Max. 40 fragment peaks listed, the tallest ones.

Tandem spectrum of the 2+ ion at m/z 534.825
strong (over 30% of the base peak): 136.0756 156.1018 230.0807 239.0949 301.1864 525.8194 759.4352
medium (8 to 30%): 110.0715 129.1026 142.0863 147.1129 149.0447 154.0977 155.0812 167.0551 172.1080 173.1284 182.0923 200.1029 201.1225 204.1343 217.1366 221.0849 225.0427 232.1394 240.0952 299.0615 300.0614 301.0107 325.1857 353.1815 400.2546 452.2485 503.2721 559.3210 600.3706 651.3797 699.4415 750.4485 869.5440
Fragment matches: {"y1": 147.1129, "y2": 204.1343, "y3": 301.1864, "y4": 400.2546, "y5": 600.3706, "y6": 699.4415, "y8": 869.5440, "b2": 200.1029, "y1-H2O": 129.1026, "b2-H2O": 182.0923, "b3-NH3": 240.0952, "b4-NH3": 353.1815, "b5-NH3": 452.2485, "b6-H2O": 651.3797, "b7-H2O": 750.4485, "a2": 172.1080, "parent-H2O++": 525.8194, "int. PG": 155.0812}
Candidates, best first:
1. QAGLVK[+72.0211]VPGK, probability 0.90
Chemical formula: C48H85N13O14; Cleavages seen: 7 of 9; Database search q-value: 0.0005; Observed mass: 1067.635 Da; Residues whose order the peaks leave open: Q1-A2, G3-L4

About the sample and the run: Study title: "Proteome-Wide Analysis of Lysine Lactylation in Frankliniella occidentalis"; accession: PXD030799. Biological source: Frankliniella sp. BIOUG14947-G11. Sample conditions: material: whole insect; extract: anti-lactyllysine immunoaffinity enrichment. Proteolytic enzyme: trypsin. The peptide ions were fragmented by HCD; the mass spectrometer was Q Exactive HF.